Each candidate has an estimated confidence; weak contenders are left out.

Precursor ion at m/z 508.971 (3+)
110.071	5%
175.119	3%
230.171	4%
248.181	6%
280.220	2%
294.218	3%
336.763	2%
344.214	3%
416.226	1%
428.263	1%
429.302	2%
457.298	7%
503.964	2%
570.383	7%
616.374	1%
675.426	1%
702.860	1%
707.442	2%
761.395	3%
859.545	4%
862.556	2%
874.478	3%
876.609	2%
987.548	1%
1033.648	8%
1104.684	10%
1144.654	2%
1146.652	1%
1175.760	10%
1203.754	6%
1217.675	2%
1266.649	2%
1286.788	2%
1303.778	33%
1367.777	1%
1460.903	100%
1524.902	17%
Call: [+229.1629]-K[+229.1629]IGFEAVM[+15.9949]R (90%)
Modified residues: a TMT 6/10/11-plex tag on the N-terminus, a TMT 6/10/11-plex tag on K1 and oxidation on M8
Chemical formula: C63[13C]8H119N15[15N]2O17S
Theoretical neutral mass: 1523.8900 Da
Observed mass: 1523.891 Da
Residues whose order the peaks leave open: I2-E5
Fragment ions:
- y1+, 175.119
- intact tag, 230.171
- b1++, 294.218
- y4-CH4SO+, 428.263
- y7-CH4SO+, 761.395
- y8-CH4SO+, 874.478
- b5+, 1033.648
- b6+, 1104.684
- a7+, 1175.760
- b7+, 1203.754
- b8-CH4SO+, 1286.788
- prec+, 1524.902

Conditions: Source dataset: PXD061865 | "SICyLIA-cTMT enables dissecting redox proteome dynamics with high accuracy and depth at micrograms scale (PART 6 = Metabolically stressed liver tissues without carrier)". Sample species: Mus musculus. This study develops SICyLIA-TMT, which labels reduced and reversibly oxidized cysteines with light and heavy iodoacetamide and multiplexes samples with TMT, to quantify cysteine oxidation and protein levels together. This part measures liver tissue from leptin-deficient obese ob/ob mice and lean wild-type mice without a carrier channel, with all samples mixed in one TMT set. Conditions of this sample: strain: C57BL/6J background; material: liver; tmt channels: wild type and ob/ob mouse livers. enzyme=trypsin. Mass spectrometer used: Orbitrap Fusion Lumos. These are deconvoluted peaks, so an ion of higher charge, the precursor included, can appear at its 1+ m/z.